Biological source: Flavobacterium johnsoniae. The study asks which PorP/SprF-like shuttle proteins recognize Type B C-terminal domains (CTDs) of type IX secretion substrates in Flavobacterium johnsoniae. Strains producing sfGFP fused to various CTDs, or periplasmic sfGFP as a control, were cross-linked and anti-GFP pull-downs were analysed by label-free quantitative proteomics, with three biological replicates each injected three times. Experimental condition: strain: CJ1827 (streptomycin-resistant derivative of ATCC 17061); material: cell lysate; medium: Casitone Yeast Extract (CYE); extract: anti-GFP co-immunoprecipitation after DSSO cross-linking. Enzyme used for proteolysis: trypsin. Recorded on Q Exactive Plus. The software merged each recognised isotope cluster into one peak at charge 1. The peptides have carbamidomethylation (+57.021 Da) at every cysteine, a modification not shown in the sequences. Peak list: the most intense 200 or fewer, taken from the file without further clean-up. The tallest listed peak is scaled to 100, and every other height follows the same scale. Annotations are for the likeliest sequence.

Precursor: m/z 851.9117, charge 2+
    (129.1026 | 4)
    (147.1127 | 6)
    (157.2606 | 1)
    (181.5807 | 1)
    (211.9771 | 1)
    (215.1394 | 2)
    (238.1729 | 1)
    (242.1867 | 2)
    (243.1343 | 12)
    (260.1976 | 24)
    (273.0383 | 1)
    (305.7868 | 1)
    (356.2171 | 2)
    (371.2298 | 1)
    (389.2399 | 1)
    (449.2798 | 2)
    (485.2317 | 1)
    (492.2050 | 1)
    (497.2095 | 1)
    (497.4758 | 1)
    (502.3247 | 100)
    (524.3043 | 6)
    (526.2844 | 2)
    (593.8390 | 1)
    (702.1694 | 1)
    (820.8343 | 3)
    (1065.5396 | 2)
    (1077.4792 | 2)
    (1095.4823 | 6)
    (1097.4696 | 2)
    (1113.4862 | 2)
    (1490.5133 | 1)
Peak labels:
147.11: y1
260.20: y2
389.24: y3
502.32: y4
129.10: y1-18
242.19: y2-18
371.23: y3-18
215.14: internal IE-28
243.13: internal IE
356.22: internal IEL
Potential peptides:
- SSNEPLSENDQIELK, probable, 90%
Modified residues: none
Chemical formula: C70H115N19O30
Matched intensity: 79%
Cleavages seen: 4 of 14
Organism: Flavobacterium johnsoniae
Residues the ladder does not order: S1-Q11